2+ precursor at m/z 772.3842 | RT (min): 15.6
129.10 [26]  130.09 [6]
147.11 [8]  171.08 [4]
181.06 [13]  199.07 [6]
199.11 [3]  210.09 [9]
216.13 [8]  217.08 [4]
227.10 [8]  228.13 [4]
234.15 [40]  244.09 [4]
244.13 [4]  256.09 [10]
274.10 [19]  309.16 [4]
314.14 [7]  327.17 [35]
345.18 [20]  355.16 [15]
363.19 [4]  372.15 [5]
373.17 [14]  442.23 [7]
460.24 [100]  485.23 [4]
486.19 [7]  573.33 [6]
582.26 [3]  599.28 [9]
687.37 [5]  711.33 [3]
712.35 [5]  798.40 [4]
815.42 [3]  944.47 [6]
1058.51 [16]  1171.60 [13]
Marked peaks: 129.10: y_1-18 | 130.09: y_1-17 | 147.11: y_1 | 199.07: b_2-18 | 199.11: internal-PE-28 | 216.13: y_2-18 | 217.08: b_2 | 227.10: internal-PE | 228.13: internal-IN | 234.15: y_2 | 244.09: internal-NE | 244.13: internal-SGV | 256.09: b_3-18 | 274.10: b_3 | 314.14: internal-PES | 345.18: y_3-18 | 355.16: b_4-18 | 363.19: y_3 | 372.15: internal-NEQ | 373.17: b_4 | 442.23: y_4-18 | 460.24: y_4 | 485.23: internal-INEQ | 573.33: y_5 | 687.37: y_6 | 711.33: b_7-18 | 798.40: y_7-17 | 815.42: y_7 | 944.47: y_8 | 1058.51: y_9 | 1171.60: y_10
Call: ESGVINEQNIPESK 0.99
PTMs: none
Elemental formula: C64H106N18O26
Bond coverage: 12 of 13
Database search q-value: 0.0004
Order taken from the database: E1-S2

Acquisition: Enzymatic digestion was performed using trypsin. Instrument used: Q Exactive.